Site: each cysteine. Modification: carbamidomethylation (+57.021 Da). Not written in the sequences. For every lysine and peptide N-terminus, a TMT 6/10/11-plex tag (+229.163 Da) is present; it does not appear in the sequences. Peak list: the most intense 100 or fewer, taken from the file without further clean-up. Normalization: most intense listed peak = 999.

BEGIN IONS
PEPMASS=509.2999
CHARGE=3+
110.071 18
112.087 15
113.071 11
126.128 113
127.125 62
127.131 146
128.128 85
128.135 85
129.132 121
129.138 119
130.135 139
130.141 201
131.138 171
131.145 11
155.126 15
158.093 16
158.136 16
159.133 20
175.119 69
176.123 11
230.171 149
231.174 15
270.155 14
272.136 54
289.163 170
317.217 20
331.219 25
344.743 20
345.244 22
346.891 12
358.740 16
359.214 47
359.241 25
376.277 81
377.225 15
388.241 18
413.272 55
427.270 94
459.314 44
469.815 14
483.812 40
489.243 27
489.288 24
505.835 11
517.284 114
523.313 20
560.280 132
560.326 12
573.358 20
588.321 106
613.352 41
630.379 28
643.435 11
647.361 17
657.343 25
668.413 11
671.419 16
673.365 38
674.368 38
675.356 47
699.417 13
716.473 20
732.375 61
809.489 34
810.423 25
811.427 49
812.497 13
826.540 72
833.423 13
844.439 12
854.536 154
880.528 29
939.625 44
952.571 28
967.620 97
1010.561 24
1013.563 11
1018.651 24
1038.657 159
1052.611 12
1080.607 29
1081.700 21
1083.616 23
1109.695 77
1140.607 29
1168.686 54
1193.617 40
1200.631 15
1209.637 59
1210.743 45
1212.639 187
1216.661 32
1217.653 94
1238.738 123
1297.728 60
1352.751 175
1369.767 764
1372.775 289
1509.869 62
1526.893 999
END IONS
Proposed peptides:
  EKHLAAENR (fairly high, 90%)
Modified residues: only the fixed ones; Elemental formula: C60[13C]8H114N18[15N]2O19; Calculated monoisotopic mass: 1524.8778 Da; Precursor mass error: +0.0 ppm; Share of listed intensity explained: 31%; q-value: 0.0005; Organism: Mus musculus; Stretches of unproven order: A6-E7
Peak assignments: y1 175.12, y2 289.16, y4 489.24, y5 560.28, y6 673.37, y7 810.42, b1 359.21, b2 716.47, b2 2+ 358.74, b3 2+ 427.27, b4 2+ 483.81, y1-NH3 158.09, y2-NH3 272.14, a1 331.22, immonium H 110.07, immonium R-NH3 112.09, whole tag 230.17, tag reporter 126.13, tag reporter 127.13, tag reporter 127.13, tag reporter 128.13, tag reporter 128.14, tag reporter 129.13, tag reporter 129.14, tag reporter 130.14, tag reporter 130.14, tag reporter 131.14, tag reporter 131.15, y1 iso1 176.12, whole tag iso1 231.17

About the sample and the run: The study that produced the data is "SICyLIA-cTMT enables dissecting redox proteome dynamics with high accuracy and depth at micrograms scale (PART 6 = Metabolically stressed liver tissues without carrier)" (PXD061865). Sampled organism(s): Mus musculus. Conditions of this sample: strain: C57BL/6J background; material: liver; tmt channels: wild type and ob/ob mouse livers. Proteins were subjected to digestion with trypsin. MS/MS acquired on Orbitrap Fusion Lumos. Fragment peaks have been charge-reduced to 1+ wherever their charge could be determined.